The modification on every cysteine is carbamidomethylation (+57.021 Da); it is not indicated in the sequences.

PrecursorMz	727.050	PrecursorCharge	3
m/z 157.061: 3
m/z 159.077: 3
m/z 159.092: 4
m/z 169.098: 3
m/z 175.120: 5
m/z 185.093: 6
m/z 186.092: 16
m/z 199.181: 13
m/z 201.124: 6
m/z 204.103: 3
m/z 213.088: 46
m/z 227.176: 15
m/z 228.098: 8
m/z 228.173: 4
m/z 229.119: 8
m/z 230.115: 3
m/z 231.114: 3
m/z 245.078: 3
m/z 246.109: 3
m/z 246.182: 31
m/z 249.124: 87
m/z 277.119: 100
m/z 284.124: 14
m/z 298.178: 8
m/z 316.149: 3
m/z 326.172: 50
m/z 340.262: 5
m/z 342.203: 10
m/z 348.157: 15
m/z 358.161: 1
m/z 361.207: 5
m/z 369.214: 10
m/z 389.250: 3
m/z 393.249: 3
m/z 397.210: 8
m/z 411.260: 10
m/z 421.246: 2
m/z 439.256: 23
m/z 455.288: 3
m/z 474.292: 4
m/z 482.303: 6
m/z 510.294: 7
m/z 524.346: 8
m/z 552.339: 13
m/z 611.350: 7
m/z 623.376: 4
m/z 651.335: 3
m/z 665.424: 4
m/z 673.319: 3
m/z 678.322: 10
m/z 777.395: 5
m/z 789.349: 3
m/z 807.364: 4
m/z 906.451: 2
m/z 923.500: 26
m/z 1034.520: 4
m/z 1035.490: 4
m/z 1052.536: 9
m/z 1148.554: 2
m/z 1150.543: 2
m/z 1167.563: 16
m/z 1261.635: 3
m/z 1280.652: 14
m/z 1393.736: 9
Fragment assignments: 246.182 (y2 +VK), 361.207 (y3 +D), 474.292 (y4 +L), 611.350 (y5 +H), 923.500 (y8 +PTN), 1052.536 (y9 +E), 1167.563 (y10 +D), 1280.652 (y11 +L), 1393.736 (y12 +L), 277.119 (b2 +FE), 348.157 (b3 +A), 673.319 (b6 +PDI), 1034.520 (y9-H2O), 1150.543 (y10-NH3), 249.124 (a2), 169.098 (int. AP), 185.093 (int. PD-CO), 199.181 (int. IL-CO), 201.124 (int. DI-CO), 213.088 (int. PD), 227.176 (int. IL), 229.119 (int. DI), 245.078 (int. DE), 284.124 (int. APD), 326.172 (int. PDI), 340.262 (int. ILL), 342.203 (int. DIL), 358.161 (int. LDE), 397.210 (int. APDI), 439.256 (int. PDIL), 455.288 (int. DILL), 552.339 (int. PDILL), 665.424 (int. PDILLL), 678.322 (int. PTNHLD)
Suggested sequence: FEAPDILLLDEPTNHLDVK
Confidence in the match: firm, 99%
Modified residues: none
Formula: C99H155N23O32
Calculated monoisotopic mass: 2178.1208 Da
Backbone bonds with an ion: 12 of 18
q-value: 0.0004
Protein: Elongation factor 3 (SMACR_03040, A0A8S8ZNZ7)
Position in protein: 571-589
Cleavage: one end was not made by the enzyme

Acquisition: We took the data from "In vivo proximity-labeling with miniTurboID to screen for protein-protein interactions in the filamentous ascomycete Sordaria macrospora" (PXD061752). Origin (species): Sordaria macrospora. Recorded for this sample: material: mycelium, biotin affinity-enriched proteins; medium: Biomalt maize medium. The protease here was trypsin. Acquired on Q Exactive HF. Where isotope peaks gave a fragment's charge, it was converted to its singly charged m/z.